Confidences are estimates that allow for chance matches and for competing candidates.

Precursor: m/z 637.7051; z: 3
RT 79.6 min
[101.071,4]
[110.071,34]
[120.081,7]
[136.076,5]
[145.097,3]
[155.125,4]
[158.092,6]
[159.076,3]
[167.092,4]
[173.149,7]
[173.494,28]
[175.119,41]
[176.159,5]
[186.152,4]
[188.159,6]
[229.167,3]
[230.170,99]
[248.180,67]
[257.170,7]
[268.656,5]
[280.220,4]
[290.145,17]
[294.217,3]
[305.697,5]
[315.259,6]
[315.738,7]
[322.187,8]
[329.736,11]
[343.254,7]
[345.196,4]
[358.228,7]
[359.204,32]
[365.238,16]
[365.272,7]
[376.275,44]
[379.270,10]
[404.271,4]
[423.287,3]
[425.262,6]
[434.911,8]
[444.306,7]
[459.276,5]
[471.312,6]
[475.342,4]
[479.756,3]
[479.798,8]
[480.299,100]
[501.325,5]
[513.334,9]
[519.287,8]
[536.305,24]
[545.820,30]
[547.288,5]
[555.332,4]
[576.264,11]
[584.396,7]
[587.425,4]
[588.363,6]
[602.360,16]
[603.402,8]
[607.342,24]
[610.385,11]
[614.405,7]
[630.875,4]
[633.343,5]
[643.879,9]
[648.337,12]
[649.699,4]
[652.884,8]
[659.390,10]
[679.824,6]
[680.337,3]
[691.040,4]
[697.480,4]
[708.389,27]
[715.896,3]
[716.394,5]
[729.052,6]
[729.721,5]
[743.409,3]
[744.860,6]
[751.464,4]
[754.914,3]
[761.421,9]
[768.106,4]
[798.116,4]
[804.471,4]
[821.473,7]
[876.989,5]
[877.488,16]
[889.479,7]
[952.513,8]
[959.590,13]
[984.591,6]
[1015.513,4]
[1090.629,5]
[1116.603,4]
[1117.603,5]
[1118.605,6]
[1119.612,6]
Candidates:
1) [TMT6plex]-K[TMT6plex]AVSDMLTAC[Carbamidomethyl]K[TMT6plex] - 0.99
Molecular formula: C74[13C]12H150N17[15N]3O23S2
Monoisotopic mass: 1910.0938 Da
Error: -0.2 ppm
Bond coverage: 9 of 10
Measured neutral mass: 1910.093 Da
Residues the ladder does not order: S4-D5
Annotation: 480.299 = b5²⁺, 230.170 = intact tag, 376.275 = y1, 545.820 = b6²⁺, 708.389 = y4, 536.305 = y2, 607.342 = y3, 602.360 = b7²⁺, 959.590 = b5, 329.736 = b2²⁺, 379.270 = b3²⁺, 643.879 = b8-H2O²⁺, 952.513 = y6, 652.884 = b8²⁺, 821.473 = y5, 268.656 = y2²⁺, 1090.629 = b6, 587.425 = b1, 294.217 = b1²⁺
Likely co-fragmented peptide: [TMT6plex]-WMTIQSAEQPHK[TMT6plex], charge 3, m/z 638.68; its peaks: 513.334 = y2, 547.288 = b2, 610.385 = y3, 648.337 = b3, 761.421 = b4, 889.479 = b5

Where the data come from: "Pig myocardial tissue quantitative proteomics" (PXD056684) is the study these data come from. Biological source: Sus scrofa domesticus. Sample details: strain: Large White; material: myocardial tissue. Proteins were cut into peptides with trypsin. Instrument and fragmentation method: Orbitrap Fusion, HCD.